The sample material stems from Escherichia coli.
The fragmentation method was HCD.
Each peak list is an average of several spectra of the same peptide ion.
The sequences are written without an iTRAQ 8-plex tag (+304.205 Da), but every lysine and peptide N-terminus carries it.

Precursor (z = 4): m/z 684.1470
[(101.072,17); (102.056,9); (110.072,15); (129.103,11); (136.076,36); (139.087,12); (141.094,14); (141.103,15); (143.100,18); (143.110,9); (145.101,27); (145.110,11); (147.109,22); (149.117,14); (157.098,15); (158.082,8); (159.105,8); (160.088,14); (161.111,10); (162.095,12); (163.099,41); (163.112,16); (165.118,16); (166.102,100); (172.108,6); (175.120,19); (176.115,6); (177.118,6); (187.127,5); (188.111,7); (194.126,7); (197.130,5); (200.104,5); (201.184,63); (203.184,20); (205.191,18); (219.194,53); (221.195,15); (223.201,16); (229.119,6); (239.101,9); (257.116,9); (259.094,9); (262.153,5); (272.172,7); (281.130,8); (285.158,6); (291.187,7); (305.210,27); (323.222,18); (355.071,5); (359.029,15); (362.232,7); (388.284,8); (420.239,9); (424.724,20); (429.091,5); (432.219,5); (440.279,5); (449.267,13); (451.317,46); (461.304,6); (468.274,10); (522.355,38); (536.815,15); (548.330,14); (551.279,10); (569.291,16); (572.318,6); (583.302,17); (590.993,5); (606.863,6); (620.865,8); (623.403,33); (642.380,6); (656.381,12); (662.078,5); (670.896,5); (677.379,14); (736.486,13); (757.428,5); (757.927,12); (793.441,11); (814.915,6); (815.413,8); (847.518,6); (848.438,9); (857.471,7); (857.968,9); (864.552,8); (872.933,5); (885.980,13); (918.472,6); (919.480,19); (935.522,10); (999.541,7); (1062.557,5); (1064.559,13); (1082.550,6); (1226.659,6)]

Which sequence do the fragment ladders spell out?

The neutral mass calculated from the precursor m/z 684.1470 and charge 4+ is 2732.559 Da.

The y ladder begins at 19.018 (water plus a proton) and is read from the C-terminus:
y1 451.317: +432.299 = K(+304.21)
y2 522.355: +71.038 = A
y3 623.403: +101.048 = T
y4 736.486: +113.083 = L/I
y5 864.552: +128.066 = Q
From: last y ion; to: whole peptide (MH+); difference: 1869.01 = unidentified residues

Take a proton (1.007) as the start and read the b series from the N-terminus:
b1 362.232: +361.225 = G with the terminal +304.21
b2 449.267: +87.035 = S
b3 548.330: +99.063 = V
b4 677.379: +129.049 = E
b6 848.438: +171.059 = maybe G + N; order not shown
b7 919.480: +71.042 = A
b8 1082.550: +163.070 = Y

From b 1082.550, y 864.552 and the neutral mass: 787.47 = unidentified residues

Putting the steps together: GSVE<gap 171.059>AY<gap 787.47>QLTAK. This is not a full sequence. L = Leu or Ile.

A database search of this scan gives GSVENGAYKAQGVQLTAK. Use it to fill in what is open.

171.059 = NG (calculated 171.064)
787.47 = K(itraq8)AQGV (calculated 787.486)
Total: 2732.559 Da calculated, 2732.559 Da from the precursor.

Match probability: 0.99
Peak identities: y1+ = 451.32, y2+ = 522.36, immonium Y = 136.08, y3+ = 623.40, whole tag = 305.21, b7+ = 919.48, immonium Q = 101.07, b4+ = 677.38, b3+ = 548.33, b2+ = 449.27, y4+ = 736.49, b12++ = 885.98, b9++ = 757.93, b10++ = 793.44, b13++ = 935.52, immonium E = 102.06, b11++ 13C = 857.97, b6+ = 848.44, y5+ = 864.55, b1+ = 362.23, b11++ = 857.47, b14++ = 999.54, y5-NH3+ = 847.52, QGV internal = 285.16, b8+ = 1082.55